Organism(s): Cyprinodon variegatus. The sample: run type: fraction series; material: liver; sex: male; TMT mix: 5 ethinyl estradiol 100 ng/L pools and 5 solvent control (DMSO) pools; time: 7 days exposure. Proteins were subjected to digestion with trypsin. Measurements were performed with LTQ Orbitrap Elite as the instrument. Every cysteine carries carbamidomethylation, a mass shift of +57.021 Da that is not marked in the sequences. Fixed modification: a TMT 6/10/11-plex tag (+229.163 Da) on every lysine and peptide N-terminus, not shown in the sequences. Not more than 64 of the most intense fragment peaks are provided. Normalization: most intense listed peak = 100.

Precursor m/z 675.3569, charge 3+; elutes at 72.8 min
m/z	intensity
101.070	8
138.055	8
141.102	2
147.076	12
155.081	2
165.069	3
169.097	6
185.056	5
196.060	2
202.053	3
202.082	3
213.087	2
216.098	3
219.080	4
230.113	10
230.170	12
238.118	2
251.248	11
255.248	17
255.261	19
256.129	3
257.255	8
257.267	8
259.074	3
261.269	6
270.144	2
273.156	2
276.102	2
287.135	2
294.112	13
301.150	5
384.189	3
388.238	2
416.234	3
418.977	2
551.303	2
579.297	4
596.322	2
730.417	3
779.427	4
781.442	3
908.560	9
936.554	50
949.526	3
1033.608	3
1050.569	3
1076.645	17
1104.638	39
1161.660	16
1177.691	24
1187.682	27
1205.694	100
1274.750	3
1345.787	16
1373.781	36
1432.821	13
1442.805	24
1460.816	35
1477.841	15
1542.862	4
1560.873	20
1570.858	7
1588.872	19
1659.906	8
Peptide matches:
#1 GEYKPATPASQAAM[+15.9949]Q (almost certain)
Modified residues: oxidation on M14
Theoretical neutral mass: 2023.0450 Da
Error: +1.9 ppm
Cleavages seen: 12 of 14
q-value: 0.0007
Marked peaks: immonium Q at 101.070, internal-PA-28 at 141.102, y1 at 147.076, internal-PA at 169.097, internal-SQ at 216.098, internal-AM[+15.9949] at 219.080, y2-64 at 230.113, whole tag at 230.170, internal-PAS-18 at 238.118, internal-PAS at 256.129, internal-PAT at 270.144, y2-18 at 276.102, internal-ASQ at 287.135, y2 at 294.112, y3-64 at 301.150, internal-PASQ at 384.189, a2 at 388.238, b2 at 416.234, a3 at 551.303, b3 at 579.297, a4 at 908.560, b4 at 936.554, b5 at 1033.608, a6 at 1076.645, b6 at 1104.638, a7 at 1177.691, b7-18 at 1187.682, b7 at 1205.694, a9 at 1345.787, b9 at 1373.781, a10 at 1432.821, b10-18 at 1442.805, b10 at 1460.816, a11 at 1560.873, b11-18 at 1570.858, b11 at 1588.872, b12 at 1659.906